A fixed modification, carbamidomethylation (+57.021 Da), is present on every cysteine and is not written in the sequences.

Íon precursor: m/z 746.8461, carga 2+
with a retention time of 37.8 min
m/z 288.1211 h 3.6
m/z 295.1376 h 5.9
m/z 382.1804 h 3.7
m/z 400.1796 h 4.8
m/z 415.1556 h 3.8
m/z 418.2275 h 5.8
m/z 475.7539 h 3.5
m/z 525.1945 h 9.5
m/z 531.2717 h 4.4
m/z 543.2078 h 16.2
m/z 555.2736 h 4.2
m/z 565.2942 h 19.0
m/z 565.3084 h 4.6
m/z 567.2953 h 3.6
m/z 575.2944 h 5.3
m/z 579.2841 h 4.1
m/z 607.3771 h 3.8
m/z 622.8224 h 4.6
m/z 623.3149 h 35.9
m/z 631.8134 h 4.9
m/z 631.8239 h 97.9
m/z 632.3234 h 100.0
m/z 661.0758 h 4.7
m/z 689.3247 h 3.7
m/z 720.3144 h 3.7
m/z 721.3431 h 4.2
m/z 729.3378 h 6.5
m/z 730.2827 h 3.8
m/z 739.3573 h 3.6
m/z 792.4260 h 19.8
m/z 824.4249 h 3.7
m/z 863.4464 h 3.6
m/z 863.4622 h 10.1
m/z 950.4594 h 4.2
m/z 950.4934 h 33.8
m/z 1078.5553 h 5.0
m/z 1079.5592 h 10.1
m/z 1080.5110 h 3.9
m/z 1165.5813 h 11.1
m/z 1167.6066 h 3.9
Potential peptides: {"DDPSQSANLFAEAK": 0.75}
Measured neutral mass: 1491.678 Da
Interpreted peaks:
- y4, 418.2275
- y5, 565.2942
- y7, 792.4260
- y8, 863.4622
- y9, 950.4934
- y9^2, 475.7539
- y10, 1078.5553
- y11, 1165.5813
- y12^2, 631.8239
- y13^2, 689.3247
- b5, 543.2078
- y10-NH3^2, 531.2717
- y12-H2O^2, 622.8224
- y12-NH3^2, 623.3149
- b5-H2O, 525.1945
- int. PSQS, 400.1796
- y12^2 isotope, 632.3234

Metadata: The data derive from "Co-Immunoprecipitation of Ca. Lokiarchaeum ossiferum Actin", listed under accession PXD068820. The biological source of the sample is Candidatus Lokiarchaeum ossiferum. Sample conditions: material: formaldehyde-crosslinked cell lysate; treatment: anti-Lokiactin antibody pull-down; extract: immunoprecipitation, on-bead digest. Digestion protease: trypsin. Instrument: timsTOF HT.